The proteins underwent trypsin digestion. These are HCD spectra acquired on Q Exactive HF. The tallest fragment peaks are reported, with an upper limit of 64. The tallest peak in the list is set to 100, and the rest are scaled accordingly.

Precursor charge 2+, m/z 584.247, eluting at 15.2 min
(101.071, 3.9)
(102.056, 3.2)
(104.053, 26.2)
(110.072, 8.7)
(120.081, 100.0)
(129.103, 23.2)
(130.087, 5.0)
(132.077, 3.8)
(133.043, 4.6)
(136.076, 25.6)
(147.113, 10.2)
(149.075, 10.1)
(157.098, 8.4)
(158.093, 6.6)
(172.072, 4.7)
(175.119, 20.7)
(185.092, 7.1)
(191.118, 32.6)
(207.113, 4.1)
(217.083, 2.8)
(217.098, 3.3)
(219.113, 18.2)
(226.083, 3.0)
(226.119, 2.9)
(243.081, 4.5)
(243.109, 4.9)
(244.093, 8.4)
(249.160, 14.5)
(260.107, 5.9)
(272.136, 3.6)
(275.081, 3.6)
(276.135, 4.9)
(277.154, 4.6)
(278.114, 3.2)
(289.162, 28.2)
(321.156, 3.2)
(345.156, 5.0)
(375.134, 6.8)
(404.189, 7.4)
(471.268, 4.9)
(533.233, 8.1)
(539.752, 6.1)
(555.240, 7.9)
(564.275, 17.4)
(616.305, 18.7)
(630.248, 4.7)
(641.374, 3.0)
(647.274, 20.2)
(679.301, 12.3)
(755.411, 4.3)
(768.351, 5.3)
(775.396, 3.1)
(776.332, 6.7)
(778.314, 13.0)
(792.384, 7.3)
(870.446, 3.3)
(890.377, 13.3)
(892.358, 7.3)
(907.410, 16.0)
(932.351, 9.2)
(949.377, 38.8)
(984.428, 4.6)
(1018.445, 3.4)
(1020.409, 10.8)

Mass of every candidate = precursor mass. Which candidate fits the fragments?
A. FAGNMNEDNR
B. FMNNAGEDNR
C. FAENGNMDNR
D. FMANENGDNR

Answer: A

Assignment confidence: 0.99
Interpreted peaks: 102.056: imm. E, 104.053: imm. M, 120.081: imm. F, 158.093: y1-NH3+, 172.072: internal GN, 175.119: y1+, 191.118: a2+, 219.113: b2+, 226.083: internal NE-H2O, 243.109: internal AGN, 244.093: internal NE, 272.136: y2-NH3+, 276.135: b3+, 289.162: y2+, 375.134: internal MNE, 404.189: y3+, 533.233: y4+, 630.248: y5-NH3+, 647.274: y5+, 778.314: y6+, 892.358: y7+, 932.351: y8-NH3+, 949.377: y8+, 1020.409: y9+